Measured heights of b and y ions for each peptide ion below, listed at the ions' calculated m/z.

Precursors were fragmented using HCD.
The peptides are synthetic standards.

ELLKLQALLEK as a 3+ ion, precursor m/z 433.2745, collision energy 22
147.113; 7 = y1+ / 195.123; 2 = y3++ / 243.134; 4 = b2+ / 251.665; 7 = y4++ / 276.155; 9 = y2+ / 287.184; 3 = y5++ / 351.213; 4 = y6++ / 389.239; 41 = y3+ / 407.755; 22 = y7++ / 471.803; 98 = y8++ /
502.324; 28 = y4+ / 528.345; 100 = y9++ / 573.361; 47 = y5+ / 584.887; 6 = y10++ / 701.419; 6 = y6+ / 796.493; 1 = b7+ / 814.503; 10 = y7+

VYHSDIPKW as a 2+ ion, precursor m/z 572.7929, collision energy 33
205.097; 44 = y1+ / 263.139; 9 = b2+ / 333.192; 30 = y2+ / 400.198; 56 = b3+ / 430.245; 79 = y3+ / 441.727; 49 = y7++ / 487.230; 9 = b4+ / 523.259; 17 = y8++ / 543.329; 12 = y4+ / 602.257; 100 = b5+ /
658.356; 9 = y5+ / 715.341; 91 = b6+ / 745.388; 29 = y6+ / 882.447; 29 = y7+ / 940.489; 3 = b8+ / 1045.510; 4 = y8+

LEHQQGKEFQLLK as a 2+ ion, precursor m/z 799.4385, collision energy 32
147.113; 20 = y1+ / 243.134; 4 = b2+ / 260.197; 33 = y2+ / 373.281; 18 = y3+ / 380.193; 48 = b3+ / 501.340; 7 = y4+ / 508.251; 25 = b4+ / 549.272; 6 = b9++ / 609.846; 6 = y10++ / 613.302; 19 = b10++ /
636.310; 24 = b5+ / 648.408; 13 = y5+ / 669.844; 40 = b11++ / 678.375; 100 = y11++ / 693.331; 8 = b6+ / 726.386; 20 = b12++ / 742.896; 12 = y12++ / 777.451; 10 = y6+ / 821.426; 10 = b7+ / 905.545; 5 = y7+ /
950.469; 6 = b8+ / 962.567; 31 = y8+ / 1090.625; 23 = y9+ / 1097.537; 8 = b9+ / 1218.684; 21 = y10+ / 1225.596; 11 = b10+ / 1338.680; 12 = b11+ / 1355.743; 3 = y11+ / 1451.764; 4 = b12+